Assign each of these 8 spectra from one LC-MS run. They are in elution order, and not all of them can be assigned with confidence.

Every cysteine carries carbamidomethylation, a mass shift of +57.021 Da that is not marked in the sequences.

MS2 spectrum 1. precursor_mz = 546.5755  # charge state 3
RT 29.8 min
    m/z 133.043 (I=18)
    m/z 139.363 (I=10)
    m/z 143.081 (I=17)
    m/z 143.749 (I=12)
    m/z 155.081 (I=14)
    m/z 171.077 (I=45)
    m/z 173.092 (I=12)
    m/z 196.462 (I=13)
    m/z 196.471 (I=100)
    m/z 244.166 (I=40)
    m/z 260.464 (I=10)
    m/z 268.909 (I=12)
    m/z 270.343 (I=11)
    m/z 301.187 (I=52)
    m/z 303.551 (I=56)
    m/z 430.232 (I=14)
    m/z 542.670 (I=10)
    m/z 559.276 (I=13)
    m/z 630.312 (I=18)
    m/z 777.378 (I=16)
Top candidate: GAEDKEACFAEEGPK [probable]
Error: +0.5 ppm | Bonds covered: 6 of 14 | Cleavage: one end was not made by the enzyme
Annotated peaks: 133.04 [immonium C(cam)], 244.17 [y2], 301.19 [y3], 430.23 [y4], 559.28 [y5], 630.31 [y6], 777.38 [y7]

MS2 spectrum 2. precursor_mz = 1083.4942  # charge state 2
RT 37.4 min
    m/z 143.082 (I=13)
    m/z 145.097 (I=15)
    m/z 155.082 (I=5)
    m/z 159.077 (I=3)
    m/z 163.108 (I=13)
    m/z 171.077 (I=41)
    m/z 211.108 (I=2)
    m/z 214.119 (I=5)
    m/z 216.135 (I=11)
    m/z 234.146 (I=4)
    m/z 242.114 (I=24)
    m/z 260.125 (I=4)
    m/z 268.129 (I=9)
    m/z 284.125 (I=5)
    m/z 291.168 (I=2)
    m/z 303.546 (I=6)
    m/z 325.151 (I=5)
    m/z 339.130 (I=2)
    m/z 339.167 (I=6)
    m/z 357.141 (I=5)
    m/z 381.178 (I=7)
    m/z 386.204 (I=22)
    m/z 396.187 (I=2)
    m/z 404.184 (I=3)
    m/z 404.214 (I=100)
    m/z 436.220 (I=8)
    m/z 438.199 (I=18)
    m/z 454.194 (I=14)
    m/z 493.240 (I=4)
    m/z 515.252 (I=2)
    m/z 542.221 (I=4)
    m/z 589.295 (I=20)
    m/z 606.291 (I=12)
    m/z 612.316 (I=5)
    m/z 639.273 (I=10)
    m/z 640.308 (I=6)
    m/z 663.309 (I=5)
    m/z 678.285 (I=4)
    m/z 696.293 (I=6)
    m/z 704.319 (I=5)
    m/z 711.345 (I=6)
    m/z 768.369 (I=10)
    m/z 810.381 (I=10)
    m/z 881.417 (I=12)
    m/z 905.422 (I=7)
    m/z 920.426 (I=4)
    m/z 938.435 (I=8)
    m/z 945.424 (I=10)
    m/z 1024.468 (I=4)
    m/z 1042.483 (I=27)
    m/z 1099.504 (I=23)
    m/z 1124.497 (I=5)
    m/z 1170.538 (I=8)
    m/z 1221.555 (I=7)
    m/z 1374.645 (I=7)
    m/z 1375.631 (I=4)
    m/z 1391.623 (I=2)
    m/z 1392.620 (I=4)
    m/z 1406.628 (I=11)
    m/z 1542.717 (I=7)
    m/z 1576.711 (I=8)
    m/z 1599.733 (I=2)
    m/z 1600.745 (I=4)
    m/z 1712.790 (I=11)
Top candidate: no reliable match

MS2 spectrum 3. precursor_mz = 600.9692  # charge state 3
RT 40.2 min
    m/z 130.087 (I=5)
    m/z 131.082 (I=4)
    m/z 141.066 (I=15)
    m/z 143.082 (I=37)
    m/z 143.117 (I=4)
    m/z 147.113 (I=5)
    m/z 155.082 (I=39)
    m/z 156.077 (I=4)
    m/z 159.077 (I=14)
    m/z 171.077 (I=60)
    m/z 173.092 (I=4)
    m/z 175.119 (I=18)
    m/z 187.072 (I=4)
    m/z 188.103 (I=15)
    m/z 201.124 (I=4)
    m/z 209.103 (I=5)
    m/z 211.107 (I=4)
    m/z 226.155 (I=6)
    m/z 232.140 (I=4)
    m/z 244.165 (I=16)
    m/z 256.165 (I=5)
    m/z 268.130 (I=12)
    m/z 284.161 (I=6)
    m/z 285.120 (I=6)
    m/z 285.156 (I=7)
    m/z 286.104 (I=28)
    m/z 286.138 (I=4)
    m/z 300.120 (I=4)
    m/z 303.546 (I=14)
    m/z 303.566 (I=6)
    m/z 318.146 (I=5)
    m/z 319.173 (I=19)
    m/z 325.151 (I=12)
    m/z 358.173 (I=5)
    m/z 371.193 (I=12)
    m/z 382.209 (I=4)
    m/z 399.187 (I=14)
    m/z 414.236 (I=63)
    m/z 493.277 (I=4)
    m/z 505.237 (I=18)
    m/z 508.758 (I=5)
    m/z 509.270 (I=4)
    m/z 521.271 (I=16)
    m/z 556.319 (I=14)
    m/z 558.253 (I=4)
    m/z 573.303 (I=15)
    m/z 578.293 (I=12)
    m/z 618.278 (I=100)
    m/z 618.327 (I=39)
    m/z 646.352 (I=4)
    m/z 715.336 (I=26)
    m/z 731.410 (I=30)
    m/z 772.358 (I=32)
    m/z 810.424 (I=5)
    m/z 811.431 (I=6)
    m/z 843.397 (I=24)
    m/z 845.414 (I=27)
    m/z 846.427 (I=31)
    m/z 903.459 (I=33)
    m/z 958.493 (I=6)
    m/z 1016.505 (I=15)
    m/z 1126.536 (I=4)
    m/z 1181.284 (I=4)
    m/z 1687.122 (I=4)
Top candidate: GPP[Oxidation]GPVGPP[Oxidation]GLAGPP[Oxidation]GESGR [favoured]
Annotated peaks: 155.08 [b2], 175.12 [y1], 232.14 [y2], 268.13 [b3], 284.16 [P[Oxidation]GL internal], 300.12 [P[Oxidation]GE internal], 319.17 [y3], 325.15 [b4], 358.17 [y7(2+)], 493.28 [a6], 505.24 [y5], 509.27 [PP[Oxidation]GLAG internal], 521.27 [b6], 578.29 [b7], 618.28 [y6], 715.34 [y7], 772.36 [y8], 843.40 [y9], 845.41 [b10], 958.49 [b11]

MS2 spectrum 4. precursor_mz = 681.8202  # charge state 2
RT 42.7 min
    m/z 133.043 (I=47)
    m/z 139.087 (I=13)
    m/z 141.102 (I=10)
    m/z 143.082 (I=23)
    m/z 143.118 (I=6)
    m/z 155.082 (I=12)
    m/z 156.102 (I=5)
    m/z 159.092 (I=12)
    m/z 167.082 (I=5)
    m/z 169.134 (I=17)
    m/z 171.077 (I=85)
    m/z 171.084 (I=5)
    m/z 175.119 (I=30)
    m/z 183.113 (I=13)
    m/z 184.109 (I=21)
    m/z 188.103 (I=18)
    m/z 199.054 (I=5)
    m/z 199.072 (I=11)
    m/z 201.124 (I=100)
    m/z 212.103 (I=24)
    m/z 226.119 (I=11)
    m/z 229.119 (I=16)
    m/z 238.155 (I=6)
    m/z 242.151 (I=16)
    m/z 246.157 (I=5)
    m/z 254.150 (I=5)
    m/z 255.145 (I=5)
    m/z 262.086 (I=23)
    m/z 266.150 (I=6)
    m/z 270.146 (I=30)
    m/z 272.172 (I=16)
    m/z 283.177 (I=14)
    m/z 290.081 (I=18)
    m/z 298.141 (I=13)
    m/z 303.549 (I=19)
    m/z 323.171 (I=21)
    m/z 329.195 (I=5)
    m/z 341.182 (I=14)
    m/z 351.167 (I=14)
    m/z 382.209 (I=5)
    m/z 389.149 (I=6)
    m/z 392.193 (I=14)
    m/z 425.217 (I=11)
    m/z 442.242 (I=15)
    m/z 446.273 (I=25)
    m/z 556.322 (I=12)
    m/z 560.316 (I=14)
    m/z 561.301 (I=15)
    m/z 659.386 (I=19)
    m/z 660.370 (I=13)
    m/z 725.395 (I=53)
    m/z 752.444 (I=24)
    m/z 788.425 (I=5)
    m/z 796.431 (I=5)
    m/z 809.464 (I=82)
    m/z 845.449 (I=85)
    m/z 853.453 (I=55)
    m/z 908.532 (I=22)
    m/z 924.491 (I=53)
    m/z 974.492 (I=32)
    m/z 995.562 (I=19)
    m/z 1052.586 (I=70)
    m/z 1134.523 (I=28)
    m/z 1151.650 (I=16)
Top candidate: DICEGQVN[Deamidated]SLAR [favoured]; DICEGQ[Deamidated]VNSLAR [outside chance]
Annotated peaks (best match): 133.04 [immonium C(cam)], 175.12 [y1], 201.12 [a2], 229.12 [b2], 246.16 [y2], 389.15 [b3], 446.27 [y4], 561.30 [y5], 660.37 [y6], 788.43 [y7], 845.45 [y8], 974.49 [y9], 1134.52 [y10]

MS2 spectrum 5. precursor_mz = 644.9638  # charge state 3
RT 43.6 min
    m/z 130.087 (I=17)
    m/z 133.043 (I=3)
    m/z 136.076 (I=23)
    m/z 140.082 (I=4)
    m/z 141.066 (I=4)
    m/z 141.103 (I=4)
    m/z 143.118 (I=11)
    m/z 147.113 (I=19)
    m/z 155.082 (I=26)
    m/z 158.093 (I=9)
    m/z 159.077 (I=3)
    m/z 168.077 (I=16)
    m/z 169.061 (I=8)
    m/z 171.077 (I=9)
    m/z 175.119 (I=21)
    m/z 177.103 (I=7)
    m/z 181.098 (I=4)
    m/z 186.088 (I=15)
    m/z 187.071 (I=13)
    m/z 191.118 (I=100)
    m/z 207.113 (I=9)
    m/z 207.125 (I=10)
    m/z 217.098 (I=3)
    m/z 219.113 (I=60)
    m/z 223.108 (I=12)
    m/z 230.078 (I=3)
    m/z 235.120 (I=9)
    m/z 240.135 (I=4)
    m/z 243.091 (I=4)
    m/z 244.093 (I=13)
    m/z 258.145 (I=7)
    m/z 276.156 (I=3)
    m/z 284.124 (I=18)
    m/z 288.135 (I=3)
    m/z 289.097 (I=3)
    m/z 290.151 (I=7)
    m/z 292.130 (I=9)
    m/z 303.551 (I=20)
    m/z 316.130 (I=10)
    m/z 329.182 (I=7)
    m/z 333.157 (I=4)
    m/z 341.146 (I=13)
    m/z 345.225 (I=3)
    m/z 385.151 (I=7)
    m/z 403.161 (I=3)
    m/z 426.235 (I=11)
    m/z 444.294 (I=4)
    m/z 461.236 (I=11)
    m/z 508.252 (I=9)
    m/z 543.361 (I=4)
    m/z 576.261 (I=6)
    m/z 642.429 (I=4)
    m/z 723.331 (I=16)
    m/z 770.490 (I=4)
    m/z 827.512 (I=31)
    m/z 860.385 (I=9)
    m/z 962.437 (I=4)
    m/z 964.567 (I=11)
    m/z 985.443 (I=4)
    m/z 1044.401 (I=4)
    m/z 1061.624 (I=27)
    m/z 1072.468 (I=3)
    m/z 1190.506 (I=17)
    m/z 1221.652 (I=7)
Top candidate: AFAPGEGLGGDTHFDNAEK [secure]
Error: +2.4 ppm | Bonds covered: 9 of 18 | Cleavage: one end was not made by the enzyme
Annotated peaks: 130.09 [y1-NH3], 147.11 [y1], 191.12 [a2], 219.11 [b2], 230.08 [GGD internal], 244.09 [GEG internal], 258.15 [y2-H2O], 276.16 [y2], 284.12 [PGE internal], 290.15 [b3], 329.18 [y3-H2O], 341.15 [PGEG internal], 461.24 [y4], 576.26 [y5], 723.33 [y6], 860.39 [y7], 1190.51 [y11]

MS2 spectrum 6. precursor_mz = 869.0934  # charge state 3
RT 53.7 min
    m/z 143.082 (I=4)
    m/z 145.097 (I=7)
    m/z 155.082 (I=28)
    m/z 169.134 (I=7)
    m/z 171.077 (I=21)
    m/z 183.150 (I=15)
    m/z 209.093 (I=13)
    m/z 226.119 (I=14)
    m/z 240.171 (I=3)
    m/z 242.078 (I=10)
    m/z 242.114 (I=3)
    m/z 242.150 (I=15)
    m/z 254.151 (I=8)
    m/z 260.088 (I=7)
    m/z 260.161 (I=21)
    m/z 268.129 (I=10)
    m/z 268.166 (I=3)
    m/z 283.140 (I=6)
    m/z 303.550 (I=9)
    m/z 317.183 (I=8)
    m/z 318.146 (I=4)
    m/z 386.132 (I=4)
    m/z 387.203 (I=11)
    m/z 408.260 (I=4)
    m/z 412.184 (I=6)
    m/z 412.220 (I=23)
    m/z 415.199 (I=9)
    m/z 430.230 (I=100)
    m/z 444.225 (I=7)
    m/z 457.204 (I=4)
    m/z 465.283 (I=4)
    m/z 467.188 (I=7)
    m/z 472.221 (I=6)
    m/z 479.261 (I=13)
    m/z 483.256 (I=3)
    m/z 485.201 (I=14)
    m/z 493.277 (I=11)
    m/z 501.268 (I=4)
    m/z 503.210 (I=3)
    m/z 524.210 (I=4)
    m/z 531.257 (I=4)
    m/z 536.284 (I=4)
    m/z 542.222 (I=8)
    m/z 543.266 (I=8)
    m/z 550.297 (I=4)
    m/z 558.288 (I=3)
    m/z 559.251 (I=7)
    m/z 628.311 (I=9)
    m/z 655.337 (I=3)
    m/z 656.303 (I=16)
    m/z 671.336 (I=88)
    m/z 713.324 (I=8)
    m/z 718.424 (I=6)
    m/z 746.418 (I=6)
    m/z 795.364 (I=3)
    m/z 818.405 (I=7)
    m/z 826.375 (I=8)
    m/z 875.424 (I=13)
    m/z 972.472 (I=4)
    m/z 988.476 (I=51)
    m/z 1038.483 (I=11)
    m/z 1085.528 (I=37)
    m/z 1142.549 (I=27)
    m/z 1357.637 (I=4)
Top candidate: GSDGSVGPVGPAGPIGSAGPP[Oxidation]GFP[Oxidation]GAP[Oxidation]GP[Oxidation]K [favoured]
Annotated peaks: 143.08 [P[Oxidation]G-CO internal], 155.08 [GP internal], 171.08 [P[Oxidation]G internal], 226.12 [GPA internal], 242.08 [b3-H2O], 242.11 [P[Oxidation]GA internal], 242.15 [y2-H2O], 254.15 [VGP internal], 260.09 [b3], 260.16 [y2], 268.13 [GPP[Oxidation] internal], 268.17 [GPI internal], 283.14 [GPAG internal], 317.18 [y3], 318.15 [P[Oxidation]GF internal], 386.13 [b5-H2O], 412.18 [P[Oxidation]GAP[Oxidation]G internal], 412.22 [y4-H2O], 415.20 [PP[Oxidation]GF internal], 430.23 [y4], 479.26 [PVGPAG internal], 483.26 [PIGSAG internal], 485.20 [b6-H2O], 493.28 [PAGPIG internal], 501.27 [y5], 503.21 [b6], 542.22 [b7-H2O], 543.27 [y11(2+)], 558.29 [y6], 559.25 [P[Oxidation]GFP[Oxidation]GA internal], 671.34 [y7], 795.36 [b10-H2O], 818.41 [y8], 875.42 [y9], 988.48 [y10], 1038.48 [b13], 1085.53 [y11], 1142.55 [y12], 1357.64 [y15]

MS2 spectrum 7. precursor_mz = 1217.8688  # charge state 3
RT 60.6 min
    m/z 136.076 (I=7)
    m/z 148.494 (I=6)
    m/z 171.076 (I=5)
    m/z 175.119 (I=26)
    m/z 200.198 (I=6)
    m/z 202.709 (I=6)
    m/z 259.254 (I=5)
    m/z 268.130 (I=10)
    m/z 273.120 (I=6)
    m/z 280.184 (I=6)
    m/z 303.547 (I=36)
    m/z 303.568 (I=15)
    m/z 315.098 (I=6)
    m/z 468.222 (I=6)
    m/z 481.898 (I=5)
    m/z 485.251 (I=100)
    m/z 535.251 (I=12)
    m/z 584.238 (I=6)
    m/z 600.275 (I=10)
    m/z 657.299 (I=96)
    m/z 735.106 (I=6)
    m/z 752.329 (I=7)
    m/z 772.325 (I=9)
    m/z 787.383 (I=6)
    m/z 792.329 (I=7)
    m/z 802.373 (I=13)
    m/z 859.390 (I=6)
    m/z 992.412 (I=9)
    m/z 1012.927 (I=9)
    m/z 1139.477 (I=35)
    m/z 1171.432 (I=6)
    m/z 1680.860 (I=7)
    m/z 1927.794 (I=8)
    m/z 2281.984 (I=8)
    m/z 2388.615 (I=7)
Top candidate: GSQGSQGPAGPP[Oxidation]GPPGPP[Oxidation]GPP[Oxidation]GPSGGGYDFGYDGDFYR [outside chance]; GSQGSQGPAGPPGPP[Oxidation]GPP[Oxidation]GPP[Oxidation]GPSGGGYDFGYDGDFYR [outside chance]; GSQGSQGPAGPP[Oxidation]GPP[Oxidation]GPP[Oxidation]GPPGPSGGGYDFGYDGDFYR [outside chance]; GSQGSQGPAGPP[Oxidation]GPP[Oxidation]GPPGPP[Oxidation]GPSGGGYDFGYDGDFYR [outside chance]
Annotated peaks (best match): 136.08 [immonium Y], 171.08 [P[Oxidation]G internal], 175.12 [y1], 268.13 [GPP[Oxidation] internal], 273.12 [b3], 468.22 [y3-NH3], 485.25 [y3], 535.25 [PP[Oxidation]GPP[Oxidation]G internal], 584.24 [b7-H2O], 600.28 [y4], 657.30 [y5], 752.33 [b9-H2O], 772.33 [y6], 992.41 [y8], 1139.48 [y9]

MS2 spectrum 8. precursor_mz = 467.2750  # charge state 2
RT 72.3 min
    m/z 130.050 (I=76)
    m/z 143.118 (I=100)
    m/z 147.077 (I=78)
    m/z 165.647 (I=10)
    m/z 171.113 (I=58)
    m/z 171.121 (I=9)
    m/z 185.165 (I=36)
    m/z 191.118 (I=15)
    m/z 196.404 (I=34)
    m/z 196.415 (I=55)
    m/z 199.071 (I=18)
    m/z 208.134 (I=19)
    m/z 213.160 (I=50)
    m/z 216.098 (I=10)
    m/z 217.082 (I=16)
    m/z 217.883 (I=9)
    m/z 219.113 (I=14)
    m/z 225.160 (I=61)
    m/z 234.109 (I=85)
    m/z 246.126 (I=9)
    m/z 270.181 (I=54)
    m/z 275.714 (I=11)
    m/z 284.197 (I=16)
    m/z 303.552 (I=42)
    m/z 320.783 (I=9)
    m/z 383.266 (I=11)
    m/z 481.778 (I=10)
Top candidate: GLVLVAFSQ [secure]
Error: +2.5 ppm | Bonds covered: 5 of 8 | Cleavage: one end was not made by the enzyme
Annotated peaks: 130.05 [y1-NH3], 143.12 [a2], 147.08 [y1], 171.11 [b2], 185.17 [LV-CO internal], 191.12 [AF-CO internal], 213.16 [LV internal], 216.10 [y2-H2O], 217.08 [y2-NH3], 219.11 [AF internal], 234.11 [y2], 270.18 [b3], 284.20 [LVA internal], 383.27 [b4]

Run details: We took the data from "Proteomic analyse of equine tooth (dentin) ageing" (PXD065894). Organism: Equus caballus. Recorded for this sample: material: dentin. Digestion: trypsin. MS instrument: Q Exactive HF.